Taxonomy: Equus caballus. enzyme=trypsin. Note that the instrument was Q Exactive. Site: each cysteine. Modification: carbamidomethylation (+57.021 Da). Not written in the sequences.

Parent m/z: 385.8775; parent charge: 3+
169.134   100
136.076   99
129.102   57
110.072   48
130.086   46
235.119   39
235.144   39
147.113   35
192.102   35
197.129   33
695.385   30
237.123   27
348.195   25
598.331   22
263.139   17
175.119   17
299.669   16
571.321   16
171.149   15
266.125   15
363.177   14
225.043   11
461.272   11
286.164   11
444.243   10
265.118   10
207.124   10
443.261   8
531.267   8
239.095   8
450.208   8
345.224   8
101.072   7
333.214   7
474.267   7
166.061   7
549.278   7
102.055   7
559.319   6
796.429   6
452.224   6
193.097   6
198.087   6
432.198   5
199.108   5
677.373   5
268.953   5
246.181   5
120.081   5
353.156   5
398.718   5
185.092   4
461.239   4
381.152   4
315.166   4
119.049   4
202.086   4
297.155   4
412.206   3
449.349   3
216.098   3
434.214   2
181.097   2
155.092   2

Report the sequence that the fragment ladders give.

The precursor at m/z 385.8775, charge 3+, has a neutral mass of 1154.611 Da.

y series, read from the C-terminus, starting from water plus a proton (19.018):
y1 147.113: +128.095 = K
y2 246.181: +99.068 = V
y3 333.214: +87.033 = S
y4 461.272: +128.058 = Q
y5 598.331: +137.059 = H
y6 695.385: +97.054 = P
y7 796.429: +101.044 = T
Going from the last y ion to the whole peptide (MH+): 359.19 = an unassigned stretch

b series read N-terminus first; origin at a proton (1.007):
b2 197.129: +196.122 = possibly P + V (order not shown)
b4 461.239: +264.110 = possibly T + Y (order not shown)

Across the two ladders, b 197.129 to the complement of y 796.429: 163.07 = Y

What the steps support is (196.122 Da)YTPHQSVK; they leave the rest open.

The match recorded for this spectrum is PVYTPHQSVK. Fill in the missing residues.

196.122 Da is PV, whose residues add up to 196.121.
The whole peptide comes to 1154.608 Da, against 1154.611 measured.

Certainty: high, 99%
Explained peaks: 101.072 = imm(Q), 110.072 = imm(H), 129.102 = y1-H2O, 130.086 = y1-NH3, 136.076 = imm(Y), 147.113 = y1, 169.134 = a2, 181.097 = internal TP-H2O, 197.129 = b2, 198.087 = internal QS-H2O, 199.108 = internal TP, 207.124 = internal PH-CO, 216.098 = internal QS, 235.119 = internal PH, 235.144 = internal VY-CO, 237.123 = internal YT-CO, 246.181 = y2, 263.139 = internal VY, 265.118 = internal YT, 266.125 = internal HQ, 297.155 = internal QSV-H2O, 299.669 = y5++, 315.166 = internal QSV, 333.214 = y3, 348.195 = y6++, 353.156 = internal HQS, 363.177 = internal PHQ, 398.718 = y7++, 412.206 = b7++, 443.261 = y4-H2O, 444.243 = y4-NH3, 450.208 = internal PHQS, 452.224 = internal HQSV, 461.239 = b4, 461.272 = y4, 549.278 = internal PHQSV, 598.331 = y5, 677.373 = y6-H2O, 695.385 = y6, 796.429 = y7